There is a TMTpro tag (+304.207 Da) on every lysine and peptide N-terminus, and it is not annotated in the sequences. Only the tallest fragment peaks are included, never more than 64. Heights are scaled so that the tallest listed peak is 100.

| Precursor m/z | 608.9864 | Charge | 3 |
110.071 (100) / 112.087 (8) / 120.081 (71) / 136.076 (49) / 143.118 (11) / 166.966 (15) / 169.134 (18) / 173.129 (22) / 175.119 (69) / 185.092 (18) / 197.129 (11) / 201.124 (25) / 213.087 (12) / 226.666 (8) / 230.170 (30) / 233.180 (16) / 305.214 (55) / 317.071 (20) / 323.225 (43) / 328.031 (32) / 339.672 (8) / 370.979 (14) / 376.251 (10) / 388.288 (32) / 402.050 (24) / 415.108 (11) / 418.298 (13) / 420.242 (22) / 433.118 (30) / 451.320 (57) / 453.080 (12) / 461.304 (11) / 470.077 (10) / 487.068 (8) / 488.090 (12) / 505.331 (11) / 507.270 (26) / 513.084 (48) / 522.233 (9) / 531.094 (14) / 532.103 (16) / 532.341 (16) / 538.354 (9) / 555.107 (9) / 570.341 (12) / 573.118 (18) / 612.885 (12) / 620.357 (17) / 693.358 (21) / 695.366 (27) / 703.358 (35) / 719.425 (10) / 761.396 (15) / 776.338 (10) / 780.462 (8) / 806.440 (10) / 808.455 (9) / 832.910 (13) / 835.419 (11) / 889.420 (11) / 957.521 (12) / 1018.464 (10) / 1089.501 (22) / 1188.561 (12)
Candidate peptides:
1) DSIVAELDREMSR (99%)
Molecular formula: C69[13C]7H130N20[15N]2O27S; Calculated monoisotopic mass: 1823.9372 Da; Matched intensity: 24%; Bond coverage: 7 of 12; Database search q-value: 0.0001; From protein: Coatomer subunit epsilon (COPE, O14579); Location: 98-110; Organism: Homo sapiens; Neutral mass: 1823.937 Da; Residues whose order the peaks leave open: A5-D8, E10-S12
Assigned peaks: [(175.119, "y1+"), (522.233, "y4+"), (339.672, "y5++"), (703.358, "y12++"), (420.242, "b1+"), (507.270, "b2+"), (620.357, "b3+"), (719.425, "b4+"), (776.338, "y6-NH3+"), (889.420, "y7-NH3+"), (1018.464, "y8-NH3+"), (1089.501, "y9-NH3+"), (1188.561, "y10-NH3+"), (112.087, "Imm-R-NH3"), (305.214, "intact tag")]

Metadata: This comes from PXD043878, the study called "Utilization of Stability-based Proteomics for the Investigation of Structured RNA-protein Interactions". The origin of the sample is Homo sapiens. The sample: strain: LNCaP; material: nuclear lysate. Proteins were proteolysed with trypsin. Setup: Orbitrap Exploris 480, HCD.